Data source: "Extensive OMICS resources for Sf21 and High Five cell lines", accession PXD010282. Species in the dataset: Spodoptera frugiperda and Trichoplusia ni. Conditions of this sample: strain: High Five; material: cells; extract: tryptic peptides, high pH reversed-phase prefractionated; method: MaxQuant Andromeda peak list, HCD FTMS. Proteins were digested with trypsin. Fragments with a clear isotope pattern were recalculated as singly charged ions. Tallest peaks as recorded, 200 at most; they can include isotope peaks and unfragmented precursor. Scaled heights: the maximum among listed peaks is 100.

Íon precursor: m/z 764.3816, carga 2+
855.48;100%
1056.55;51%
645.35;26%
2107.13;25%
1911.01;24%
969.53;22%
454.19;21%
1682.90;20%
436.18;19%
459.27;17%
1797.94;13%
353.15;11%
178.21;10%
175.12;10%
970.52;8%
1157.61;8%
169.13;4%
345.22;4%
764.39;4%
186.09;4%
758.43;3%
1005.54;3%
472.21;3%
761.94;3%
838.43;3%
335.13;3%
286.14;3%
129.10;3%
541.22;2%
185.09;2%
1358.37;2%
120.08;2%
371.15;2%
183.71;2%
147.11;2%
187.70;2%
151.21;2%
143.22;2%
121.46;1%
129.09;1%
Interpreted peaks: [(175.12, "y1"), (186.09, "int NA"), (345.22, "y3"), (353.15, "b4-H2O"), (371.15, "b4"), (454.19, "b5-H2O"), (459.27, "y4"), (472.21, "b5"), (541.22, "b6-H2O"), (645.35, "y5"), (758.43, "y6"), (855.48, "y7"), (969.53, "y8"), (1056.55, "y9"), (1157.61, "y10")]
Possible sequences:
* (-17.03)-QGTTTSNPLWNAVR | 0.99
Modifications: cyclisation to pyroglutamate on the N-terminus
Molecular formula: C66H102N20O22
Theoretical neutral mass: 1526.7478 Da
Precursor error: +0.6 ppm
Matched intensity: 64%
Order taken from the database: Q1-T4, A12-V13